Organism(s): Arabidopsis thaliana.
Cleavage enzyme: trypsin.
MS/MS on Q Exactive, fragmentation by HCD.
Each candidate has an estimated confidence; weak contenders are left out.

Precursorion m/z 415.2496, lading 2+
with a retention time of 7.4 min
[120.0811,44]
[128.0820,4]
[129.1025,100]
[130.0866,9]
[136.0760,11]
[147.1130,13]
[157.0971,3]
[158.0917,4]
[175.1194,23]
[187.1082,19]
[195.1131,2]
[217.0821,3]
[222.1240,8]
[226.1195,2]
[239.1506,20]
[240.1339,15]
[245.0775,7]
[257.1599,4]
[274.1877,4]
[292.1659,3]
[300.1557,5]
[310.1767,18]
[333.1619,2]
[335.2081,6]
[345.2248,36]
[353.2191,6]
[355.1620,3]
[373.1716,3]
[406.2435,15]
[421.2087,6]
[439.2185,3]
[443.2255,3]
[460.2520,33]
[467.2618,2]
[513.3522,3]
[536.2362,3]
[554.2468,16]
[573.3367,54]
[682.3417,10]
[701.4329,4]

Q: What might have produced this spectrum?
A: QKLDAVR, very strong

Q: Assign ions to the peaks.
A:
573.34  y5+
345.22  y3+
460.25  y4+
175.12  y1+
239.15  b2-H2O+
406.24  parent-H2O++
240.13  b2-NH3+
353.22  b3-NH3+
300.16  internal LDA
158.09  y1-NH3+
274.19  y2+
701.43  y6+
257.16  b2+
443.23  y4-NH3+
467.26  b4-H2O+